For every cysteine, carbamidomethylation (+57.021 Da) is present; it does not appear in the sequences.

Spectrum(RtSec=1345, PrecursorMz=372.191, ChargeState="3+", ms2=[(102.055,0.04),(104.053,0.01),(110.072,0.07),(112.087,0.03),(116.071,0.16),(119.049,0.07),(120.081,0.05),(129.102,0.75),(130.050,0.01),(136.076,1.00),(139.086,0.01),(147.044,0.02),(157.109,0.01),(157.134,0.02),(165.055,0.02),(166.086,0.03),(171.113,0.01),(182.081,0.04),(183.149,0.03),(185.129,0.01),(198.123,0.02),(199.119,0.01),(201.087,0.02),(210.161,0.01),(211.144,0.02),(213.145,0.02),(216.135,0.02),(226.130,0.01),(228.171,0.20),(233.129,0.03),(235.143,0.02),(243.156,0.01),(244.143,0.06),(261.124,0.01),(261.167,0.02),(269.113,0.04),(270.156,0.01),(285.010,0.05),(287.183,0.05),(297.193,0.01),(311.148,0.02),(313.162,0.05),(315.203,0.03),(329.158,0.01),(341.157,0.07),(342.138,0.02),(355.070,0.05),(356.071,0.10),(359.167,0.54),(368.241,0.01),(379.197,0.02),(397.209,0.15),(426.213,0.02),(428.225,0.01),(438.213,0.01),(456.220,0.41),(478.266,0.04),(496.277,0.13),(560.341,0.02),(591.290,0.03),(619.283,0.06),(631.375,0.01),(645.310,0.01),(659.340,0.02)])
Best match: RSDPYVKSY - 90%
Monoisotopic mass: 1113.5455 Da
Intensity explained: 61%
Cleavages seen: 7 of 8
Protein: Synaptotagmin-like protein 1 (SYTL1, Q8IYJ3)
Residues: 300-308
Precursor neutral mass: 1113.551 Da
Residues whose order the peaks leave open: R1-S2
Fragment annotation:
112.087,imm(R-NH3)
136.076,imm(Y)
182.081,y1
198.123,internal KS-H2O
216.135,internal KS
226.130,b2-H2O
228.171,internal VK
233.129,internal PY-CO
244.143,b2
261.124,internal PY
269.113,y2
297.193,internal VKS-H2O
315.203,internal VKS
341.157,b3-H2O
342.138,b3-NH3
359.167,b3
379.197,y3-H2O
397.209,y3
428.225,a4
438.213,b4-H2O
456.220,b4
478.266,y4-H2O
496.277,y4
591.290,a5
619.283,b5
659.340,y5

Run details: Sample source (organism): Homo sapiens. Conditions of this sample: strain: HCT116; material: cells; extract: HLA class I bound peptides (immunoprecipitation); method: Q Exactive. Spectra were acquired by HCD fragmentation.